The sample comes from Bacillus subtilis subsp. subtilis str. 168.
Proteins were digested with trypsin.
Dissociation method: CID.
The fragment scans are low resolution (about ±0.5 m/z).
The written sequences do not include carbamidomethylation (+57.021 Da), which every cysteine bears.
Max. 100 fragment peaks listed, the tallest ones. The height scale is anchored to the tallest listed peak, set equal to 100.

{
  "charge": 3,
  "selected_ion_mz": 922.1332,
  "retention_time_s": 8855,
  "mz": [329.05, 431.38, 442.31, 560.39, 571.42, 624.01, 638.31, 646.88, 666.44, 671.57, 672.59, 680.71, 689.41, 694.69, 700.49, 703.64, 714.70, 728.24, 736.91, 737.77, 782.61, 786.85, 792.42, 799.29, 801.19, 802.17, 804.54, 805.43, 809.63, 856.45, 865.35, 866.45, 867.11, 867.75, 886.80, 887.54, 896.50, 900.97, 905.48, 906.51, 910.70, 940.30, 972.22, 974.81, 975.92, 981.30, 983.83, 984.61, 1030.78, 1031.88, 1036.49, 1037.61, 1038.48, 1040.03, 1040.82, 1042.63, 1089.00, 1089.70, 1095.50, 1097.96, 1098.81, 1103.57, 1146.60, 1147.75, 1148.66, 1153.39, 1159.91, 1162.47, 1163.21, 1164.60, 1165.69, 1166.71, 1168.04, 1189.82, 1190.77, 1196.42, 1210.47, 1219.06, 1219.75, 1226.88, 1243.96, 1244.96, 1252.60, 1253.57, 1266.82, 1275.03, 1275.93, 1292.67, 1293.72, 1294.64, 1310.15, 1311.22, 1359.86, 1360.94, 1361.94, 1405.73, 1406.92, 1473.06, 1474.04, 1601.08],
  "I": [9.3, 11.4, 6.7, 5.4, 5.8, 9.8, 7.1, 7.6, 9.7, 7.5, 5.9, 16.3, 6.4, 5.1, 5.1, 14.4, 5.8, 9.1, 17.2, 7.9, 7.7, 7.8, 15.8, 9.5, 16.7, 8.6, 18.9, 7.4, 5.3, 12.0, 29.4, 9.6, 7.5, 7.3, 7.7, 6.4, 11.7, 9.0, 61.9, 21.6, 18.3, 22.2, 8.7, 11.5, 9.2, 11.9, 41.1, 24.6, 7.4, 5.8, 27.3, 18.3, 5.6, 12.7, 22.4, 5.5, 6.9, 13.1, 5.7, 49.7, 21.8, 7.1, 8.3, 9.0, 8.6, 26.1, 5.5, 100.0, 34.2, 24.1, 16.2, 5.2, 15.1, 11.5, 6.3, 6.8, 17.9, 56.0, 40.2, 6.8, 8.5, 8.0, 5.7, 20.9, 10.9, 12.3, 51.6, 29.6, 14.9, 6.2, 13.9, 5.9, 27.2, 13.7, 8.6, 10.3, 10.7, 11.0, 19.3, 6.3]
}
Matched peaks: 431.38: y4, 560.39: y5 +E, 689.41: y6 +E, 804.54: y7 +D, 905.48: y8 +T, 1036.49: y9 +M, 1164.60: y10 +Q, 1292.67: y11 +Q, 646.88: y11 2+, 1405.73: y12 +I, 703.64: y12 2+, 940.30: y16 2+, 983.83: y17 2+ +S, 1040.03: y18 2+ +L, 1097.96: y19 2+ +D, 1162.47: y20 2+ +E, 1219.06: y21 2+ +L, 442.31: b4, 571.42: b5 +E, 1189.82: b10, 624.01: b11 2+ +G, 1359.86: b12 +L, 680.71: b12 2+, 736.91: b13 2+ +I, 1601.08: b14 +Q, 801.19: b14 2+, 865.35: b15 2+ +Q, 981.30: b17 2+ +MT, 1196.42: b21 2+, 1252.60: b22 2+ +L, 887.54: y8-H2O, 1146.60: y10-H2O, 972.22: b17-H2O 2+, 805.43: y7 iso1, 906.51: y8 iso1, 1037.61: y9 iso1, 1165.69: y10 iso1, 1190.77: b10 iso1, 1293.72: y11 iso1, 1360.94: b12 iso1, 1406.92: y12 iso1
Match: TNLLEDLSFRGLIQQMTDEEGLNK (99%)
Chemical formula: C118H194N32O42S | Calculated mass: 2763.3749 Da | Precursor error: +1.0 ppm | Explained intensity: 53% | Bonds covered: 19 of 23 | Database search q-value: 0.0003 | Taxon: Bacillus subtilis | Residues whose order the peaks leave open: T1-L3, F9-R10, N23-K24